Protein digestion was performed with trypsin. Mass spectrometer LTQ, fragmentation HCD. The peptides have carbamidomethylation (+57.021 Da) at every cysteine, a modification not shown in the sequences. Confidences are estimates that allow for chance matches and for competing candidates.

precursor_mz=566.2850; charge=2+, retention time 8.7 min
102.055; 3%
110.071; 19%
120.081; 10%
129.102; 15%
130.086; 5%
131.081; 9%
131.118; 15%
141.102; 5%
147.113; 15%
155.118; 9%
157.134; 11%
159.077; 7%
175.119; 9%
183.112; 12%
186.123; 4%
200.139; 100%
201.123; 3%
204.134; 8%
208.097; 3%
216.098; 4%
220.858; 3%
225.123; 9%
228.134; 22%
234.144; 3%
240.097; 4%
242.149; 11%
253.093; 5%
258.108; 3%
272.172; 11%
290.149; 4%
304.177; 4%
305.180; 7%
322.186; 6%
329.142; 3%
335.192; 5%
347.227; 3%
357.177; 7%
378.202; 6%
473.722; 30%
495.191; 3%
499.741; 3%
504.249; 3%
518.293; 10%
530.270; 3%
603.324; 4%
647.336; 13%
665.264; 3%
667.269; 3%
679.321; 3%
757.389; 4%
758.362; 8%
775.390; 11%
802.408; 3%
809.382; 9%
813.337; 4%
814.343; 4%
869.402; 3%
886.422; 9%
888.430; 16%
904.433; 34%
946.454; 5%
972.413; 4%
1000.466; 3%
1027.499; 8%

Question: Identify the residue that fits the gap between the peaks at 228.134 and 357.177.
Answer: The two peaks differ by 129.043; this matches glutamate (E), residue mass 129.043.

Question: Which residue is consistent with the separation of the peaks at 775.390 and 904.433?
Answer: Observed difference: 129.043. Matching residue: glutamate (E). Residue mass: 129.043.

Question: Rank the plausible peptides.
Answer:
#1 NIEQEGNTVK (0.99)

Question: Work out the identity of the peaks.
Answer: immonium E 102.055, y_1-H2O 129.102, y_1-NH3 130.086, y_1 147.113, int TV-H2O 183.112, a_2 200.139, int TV 201.123, int NT 216.098, b_2 228.134, int EQ-H2O 240.097, int EQ 258.108, y_3 347.227, b_3 357.177, y_5 518.293, y_6 647.336, y_7-H2O 757.389, y_7-NH3 758.362, y_7 775.390, y_8-H2O 886.422, y_8 904.433

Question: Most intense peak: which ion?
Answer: The annotation at m/z 200.139 is a_2, which stands for the first 2 residues (NI), charge 1+, minus CO.

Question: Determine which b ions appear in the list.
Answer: b2 and b3.

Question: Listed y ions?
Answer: y1, y3, y5, y6, y7 and y8.